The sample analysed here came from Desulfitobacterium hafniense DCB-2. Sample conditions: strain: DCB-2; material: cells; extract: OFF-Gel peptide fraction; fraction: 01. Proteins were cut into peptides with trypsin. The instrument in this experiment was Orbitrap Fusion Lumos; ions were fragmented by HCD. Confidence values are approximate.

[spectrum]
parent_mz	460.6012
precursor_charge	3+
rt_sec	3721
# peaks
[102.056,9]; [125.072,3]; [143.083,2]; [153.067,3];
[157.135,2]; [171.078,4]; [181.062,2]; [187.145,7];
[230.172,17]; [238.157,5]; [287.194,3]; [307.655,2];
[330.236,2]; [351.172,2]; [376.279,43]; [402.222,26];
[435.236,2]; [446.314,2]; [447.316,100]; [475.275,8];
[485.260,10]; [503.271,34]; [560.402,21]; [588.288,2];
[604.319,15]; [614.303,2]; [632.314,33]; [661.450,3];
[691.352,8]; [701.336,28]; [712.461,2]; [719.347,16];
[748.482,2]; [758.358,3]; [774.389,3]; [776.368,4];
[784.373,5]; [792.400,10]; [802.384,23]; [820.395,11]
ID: [+229.1629]-GDTESTLAK[+229.1629] (almost certain, 99%)
Modifications: a TMT 6/10/11-plex tag on the N-terminus and a TMT 6/10/11-plex tag on K9; Formula: C53[13C]8H104N12[15N]2O21; Theoretical neutral mass: 1378.7710 Da; Error: +7.8 ppm; Intensity explained: 88%; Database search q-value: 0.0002; From protein: Flagellar hook-associated protein 2 (Dhaf_4166, B8FTT2); Precursor neutral mass: 1378.782 Da; Stretches of unproven order: none
Labelled peaks:
447.32,y2
376.28,y1
503.27,b3
632.31,b4
701.34,b5-H2O
402.22,b2
802.38,b6-H2O
560.40,y3
230.17,tag ion
719.35,b5
604.32,a4
820.40,b6
792.40,a6
485.26,b3-H2O
102.06,immonium E
691.35,a5
475.28,a3
661.45,y4
287.19,b1
748.48,y5
614.30,b4-H2O